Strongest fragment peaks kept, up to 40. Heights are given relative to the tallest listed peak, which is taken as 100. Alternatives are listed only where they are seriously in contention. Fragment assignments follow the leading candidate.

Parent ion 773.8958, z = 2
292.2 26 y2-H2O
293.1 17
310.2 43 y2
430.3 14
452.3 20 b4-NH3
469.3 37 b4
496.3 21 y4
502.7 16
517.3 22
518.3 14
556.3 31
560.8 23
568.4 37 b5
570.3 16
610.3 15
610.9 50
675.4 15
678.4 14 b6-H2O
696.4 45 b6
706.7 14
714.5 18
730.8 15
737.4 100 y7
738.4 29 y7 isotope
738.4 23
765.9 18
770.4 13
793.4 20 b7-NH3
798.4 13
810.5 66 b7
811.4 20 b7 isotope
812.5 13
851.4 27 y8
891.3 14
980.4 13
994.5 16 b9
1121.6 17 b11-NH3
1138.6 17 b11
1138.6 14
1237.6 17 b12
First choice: QVIQVQNPSGSVQY
Confidence: near certain
Modified residues: none; Elemental formula: C67H107N19O23; Monoisotopic mass: 1545.7787 Da; Bond coverage: 8 of 13; From protein: Transcription factor Sp4 (SP4, Q02446); Species: Homo sapiens; Order taken from the database: Q1-Q4, P8-S9, Q13-Y14

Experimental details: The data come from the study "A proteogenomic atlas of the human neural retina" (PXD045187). Source species: Homo sapiens. Conditions of this sample: material: neural retina; clinical group: healthy (no visual impairment). Enzyme: chymotrypsin. Acquisition instrument: timsTOF Pro 2. The fragment scans are low resolution (about ±0.5 m/z).